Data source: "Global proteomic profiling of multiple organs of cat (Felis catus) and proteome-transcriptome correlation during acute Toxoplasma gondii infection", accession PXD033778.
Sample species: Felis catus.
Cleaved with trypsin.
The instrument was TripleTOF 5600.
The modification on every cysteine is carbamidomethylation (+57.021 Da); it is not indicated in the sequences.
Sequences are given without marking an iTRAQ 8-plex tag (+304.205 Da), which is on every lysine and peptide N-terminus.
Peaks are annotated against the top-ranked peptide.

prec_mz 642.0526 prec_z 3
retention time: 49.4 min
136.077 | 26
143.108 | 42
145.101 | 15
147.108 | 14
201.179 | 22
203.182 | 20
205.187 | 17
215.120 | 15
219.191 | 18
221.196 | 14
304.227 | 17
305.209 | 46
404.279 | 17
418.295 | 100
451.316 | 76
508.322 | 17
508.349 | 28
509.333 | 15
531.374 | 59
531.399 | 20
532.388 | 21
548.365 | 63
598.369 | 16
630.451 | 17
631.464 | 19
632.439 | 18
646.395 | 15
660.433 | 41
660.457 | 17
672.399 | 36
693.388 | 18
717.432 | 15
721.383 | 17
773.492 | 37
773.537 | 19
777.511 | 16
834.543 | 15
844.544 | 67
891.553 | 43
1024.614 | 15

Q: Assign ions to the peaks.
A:
136.077  imm. Y
305.209  intact tag
418.295  b1
451.316  y1
531.374  b2
548.365  y2
632.439  a3
660.433  b3
773.492  b4
844.544  b5

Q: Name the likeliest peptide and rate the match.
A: LLELALQQYPK
Chance of being right: 98%

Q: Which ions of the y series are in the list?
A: y1 and y2.

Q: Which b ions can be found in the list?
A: b1, b2, b3, b4 and b5.

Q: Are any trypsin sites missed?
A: The peptide contains none.